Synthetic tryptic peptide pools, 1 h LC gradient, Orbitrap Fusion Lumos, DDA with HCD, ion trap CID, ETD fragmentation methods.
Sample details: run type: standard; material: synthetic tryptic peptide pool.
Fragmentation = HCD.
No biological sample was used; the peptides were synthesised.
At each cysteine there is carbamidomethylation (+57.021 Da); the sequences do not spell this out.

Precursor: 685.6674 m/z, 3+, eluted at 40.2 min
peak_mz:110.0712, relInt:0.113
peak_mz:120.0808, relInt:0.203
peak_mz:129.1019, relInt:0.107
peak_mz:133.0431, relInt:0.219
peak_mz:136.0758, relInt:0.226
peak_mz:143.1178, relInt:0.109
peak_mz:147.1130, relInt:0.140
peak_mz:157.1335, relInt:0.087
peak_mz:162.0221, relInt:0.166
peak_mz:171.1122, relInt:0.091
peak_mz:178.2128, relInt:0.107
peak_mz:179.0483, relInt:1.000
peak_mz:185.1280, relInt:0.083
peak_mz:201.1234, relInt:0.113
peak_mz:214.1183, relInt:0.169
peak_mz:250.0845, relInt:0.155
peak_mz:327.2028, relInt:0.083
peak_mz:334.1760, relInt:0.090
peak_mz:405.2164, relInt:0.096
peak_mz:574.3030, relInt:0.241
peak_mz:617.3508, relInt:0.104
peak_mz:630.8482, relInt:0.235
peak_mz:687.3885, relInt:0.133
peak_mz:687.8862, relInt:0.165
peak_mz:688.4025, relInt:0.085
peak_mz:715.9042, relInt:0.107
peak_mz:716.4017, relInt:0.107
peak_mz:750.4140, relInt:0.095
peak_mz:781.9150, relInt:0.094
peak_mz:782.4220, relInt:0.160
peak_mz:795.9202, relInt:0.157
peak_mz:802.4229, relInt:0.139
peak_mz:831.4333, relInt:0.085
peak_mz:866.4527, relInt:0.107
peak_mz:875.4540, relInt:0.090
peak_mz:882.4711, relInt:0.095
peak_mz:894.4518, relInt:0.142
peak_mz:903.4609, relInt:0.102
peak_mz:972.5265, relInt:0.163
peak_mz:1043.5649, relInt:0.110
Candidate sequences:
* AVYAVAHGLHQLLGCASGAC [99%]
Molecular formula: C88H139N27O26S2
Monoisotopic mass: 2053.9826 Da
Error: -1.1 ppm
Backbone bonds with an ion: 12 of 19
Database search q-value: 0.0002
Neutral mass: 2053.980 Da
Specificity: one end was not made by the enzyme
Order taken from the database: A1-V2, V5-L9, H10-Q11, S17-G18
Ion assignments: 110.0712 immonium H | 133.0431 immonium C(cam) | 136.0758 immonium Y | 143.1178 a2 | 171.1122 b2 | 179.0483 y1 | 250.0845 y2 | 334.1760 b3 | 405.2164 b4 | 574.3030 b11^2+ | 630.8482 b12^2+ | 687.3885 b13^2+ | 687.8862 b13^2+ iso1 | 715.9042 b14^2+ | 716.4017 b14^2+ iso1 | 795.9202 b15^2+ | 831.4333 b16^2+ | 882.4711 b9 | 894.4518 b18-18^2+ | 903.4609 b18^2+